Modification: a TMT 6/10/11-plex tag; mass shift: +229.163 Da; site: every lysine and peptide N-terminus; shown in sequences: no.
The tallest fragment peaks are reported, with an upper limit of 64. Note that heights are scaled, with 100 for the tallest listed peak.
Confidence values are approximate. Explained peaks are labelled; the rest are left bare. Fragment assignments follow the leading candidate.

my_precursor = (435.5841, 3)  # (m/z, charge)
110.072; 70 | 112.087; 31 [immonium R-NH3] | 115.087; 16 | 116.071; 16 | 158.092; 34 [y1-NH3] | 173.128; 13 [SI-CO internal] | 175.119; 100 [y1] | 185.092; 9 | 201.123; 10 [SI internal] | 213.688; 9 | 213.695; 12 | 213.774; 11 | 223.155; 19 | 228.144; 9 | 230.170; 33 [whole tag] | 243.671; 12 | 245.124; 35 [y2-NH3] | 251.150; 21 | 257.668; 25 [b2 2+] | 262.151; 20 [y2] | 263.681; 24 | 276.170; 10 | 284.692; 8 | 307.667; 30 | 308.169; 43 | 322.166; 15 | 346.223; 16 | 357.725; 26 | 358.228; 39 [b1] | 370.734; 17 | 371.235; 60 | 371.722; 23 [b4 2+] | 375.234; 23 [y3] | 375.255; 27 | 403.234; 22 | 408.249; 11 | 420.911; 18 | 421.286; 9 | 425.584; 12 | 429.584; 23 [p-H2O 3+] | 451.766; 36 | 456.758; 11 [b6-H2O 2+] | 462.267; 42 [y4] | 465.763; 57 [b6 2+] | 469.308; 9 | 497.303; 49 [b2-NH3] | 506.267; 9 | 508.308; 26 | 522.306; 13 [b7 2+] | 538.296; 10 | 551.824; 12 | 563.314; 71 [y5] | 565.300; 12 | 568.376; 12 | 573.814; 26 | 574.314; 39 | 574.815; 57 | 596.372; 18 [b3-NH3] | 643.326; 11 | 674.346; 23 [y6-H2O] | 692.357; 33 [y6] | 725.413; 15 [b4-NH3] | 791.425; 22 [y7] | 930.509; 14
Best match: QRVETSISR - very high
Modified residues: only the fixed ones
Molecular formula: C51[13C]4H98N17[15N]O18
Protein match: C4a anaphylatoxin (LOC100059239, A0A9L0R7H5)
Taxon: Equus caballus
Precursor neutral mass: 1303.730 Da

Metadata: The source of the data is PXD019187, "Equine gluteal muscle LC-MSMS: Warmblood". organism=Equus caballus. Recorded for this sample: strain: Warmblood; material: gluteus medius muscle; mixed groups: myofibrillar myopathy and control horses in one TMT10 set; extract: RIPA buffer protein extract, tryptic peptides. The digesting enzyme was trypsin. Note that the instrument was Q Exactive HF.